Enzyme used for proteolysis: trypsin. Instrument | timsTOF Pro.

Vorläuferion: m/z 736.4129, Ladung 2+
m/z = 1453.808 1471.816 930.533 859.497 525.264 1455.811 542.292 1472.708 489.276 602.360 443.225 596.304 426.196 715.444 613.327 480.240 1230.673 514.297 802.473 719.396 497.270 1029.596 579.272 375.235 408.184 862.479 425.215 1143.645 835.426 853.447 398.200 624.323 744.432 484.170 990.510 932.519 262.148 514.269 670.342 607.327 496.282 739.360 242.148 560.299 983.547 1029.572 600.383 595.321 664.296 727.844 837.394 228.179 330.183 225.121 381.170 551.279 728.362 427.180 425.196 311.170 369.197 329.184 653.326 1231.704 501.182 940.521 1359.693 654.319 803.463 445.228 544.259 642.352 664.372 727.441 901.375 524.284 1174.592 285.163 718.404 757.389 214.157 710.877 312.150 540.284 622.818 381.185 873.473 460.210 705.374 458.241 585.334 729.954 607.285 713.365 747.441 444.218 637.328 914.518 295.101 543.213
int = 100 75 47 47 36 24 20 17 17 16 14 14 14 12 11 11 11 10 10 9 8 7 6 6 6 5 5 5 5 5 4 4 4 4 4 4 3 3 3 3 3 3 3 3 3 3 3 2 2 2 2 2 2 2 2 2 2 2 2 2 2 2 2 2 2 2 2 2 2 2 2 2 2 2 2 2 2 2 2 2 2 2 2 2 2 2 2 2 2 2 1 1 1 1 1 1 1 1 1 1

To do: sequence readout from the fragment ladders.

A neutral mass of 1470.811 Da follows from the precursor at m/z 736.4129 with charge 2+.

y ions, from the C-terminus, starting at water plus a proton (19.018):
y2 262.148: +243.130 = a gap, perhaps D + K, or R + S
y3 375.235: +113.087 = L/I
y4 489.276: +114.041 = N
y5 602.360: +113.084 = L/I
y6 715.444: +113.084 = L/I
y7 802.473: +87.029 = S
y8 859.497: +57.024 = G
y9 930.533: +71.036 = A
y10 1029.596: +99.063 = V
y11 1143.645: +114.049 = N
y12 1230.673: +87.028 = S
Gap between the last y ion and the whole peptide (MH+): 241.15 = a gap, perhaps L/I + Q

Reading from the N-terminal end, the b series starts at a proton (1.007):
b2 242.148: +241.141 = a gap, perhaps L/I + Q
b3 329.184: +87.036 = S
b4 443.225: +114.041 = N
b5 542.292: +99.067 = V
b6 613.327: +71.035 = A
b7 670.342: +57.015 = G
b8 757.389: +87.047 = S
b10 983.547: +226.158 = maybe L/I + L/I

These singly charged ions give only part of the sequence: [241.141 Da]SNVAGSLLNL[243.130 Da]. Any L could be I.

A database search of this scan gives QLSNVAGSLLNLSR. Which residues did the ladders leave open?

- QL: calculated 241.143, observed 241.141
- SR: calculated 243.133, observed 243.130
Whole peptide: calculated 1470.815 Da, measured 1470.811.

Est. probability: 0.99
Fragment ions:
214.157: a2
225.121: b2-NH3
242.148: b2
262.148: y2
311.170: b3-H2O
312.150: b3-NH3
329.184: b3
375.235: y3
425.215: b4-H2O
426.196: b4-NH3
443.225: b4
489.276: y4
514.297: a5
524.284: b5-H2O
525.264: b5-NH3
542.292: b5
585.334: y5-NH3
595.321: b6-H2O
596.304: b6-NH3
602.360: y5
607.327: y12-NH3++
613.327: b6
642.352: a7
653.326: b7-NH3
670.342: b7
715.444: y6
757.389: b8
802.473: y7
853.447: b9-NH3
859.497: y8
930.533: y9
983.547: b10
1029.596: y10
1143.645: y11
1230.673: y12
1471.816: parent